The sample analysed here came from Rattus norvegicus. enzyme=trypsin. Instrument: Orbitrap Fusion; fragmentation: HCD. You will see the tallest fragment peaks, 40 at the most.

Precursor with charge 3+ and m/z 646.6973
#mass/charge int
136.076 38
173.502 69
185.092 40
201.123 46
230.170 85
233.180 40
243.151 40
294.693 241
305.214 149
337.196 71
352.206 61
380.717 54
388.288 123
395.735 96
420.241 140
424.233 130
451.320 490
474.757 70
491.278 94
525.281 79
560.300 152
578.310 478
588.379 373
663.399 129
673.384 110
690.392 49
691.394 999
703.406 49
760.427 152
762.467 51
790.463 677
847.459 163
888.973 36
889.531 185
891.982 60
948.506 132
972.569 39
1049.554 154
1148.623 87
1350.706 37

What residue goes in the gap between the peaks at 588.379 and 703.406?
The residue mass of aspartate (D) is 115.027, which matches the gap of 115.027.

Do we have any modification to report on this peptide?
Modified: yes (a TMTpro tag on the N-terminus and a TMTpro tag on K13).

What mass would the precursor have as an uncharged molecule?
The neutral mass is 1937.070 Da, from (m/z − 1.00728) × 3.

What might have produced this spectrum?
[TMTpro]-DASLVVTTSGDHK[TMTpro], 0.99

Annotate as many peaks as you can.
201.12 internal-SL; 294.69 y2++; 305.21 intact tag; 352.21 y3++; 380.72 y4++; 420.24 b1; 424.23 y5++; 451.32 y1; 474.76 y6++; 491.28 b2; 525.28 y7++; 560.30 b3-H2O; 578.31 b3; 588.38 y2; 663.40 a4; 673.38 b4-H2O; 691.39 b4; 703.41 y3; 760.43 y4; 762.47 a5; 790.46 b5; 847.46 y5; 889.53 b6; 948.51 y6; 972.57 b7-H2O; 1049.55 y7; 1148.62 y8; 1350.71 b11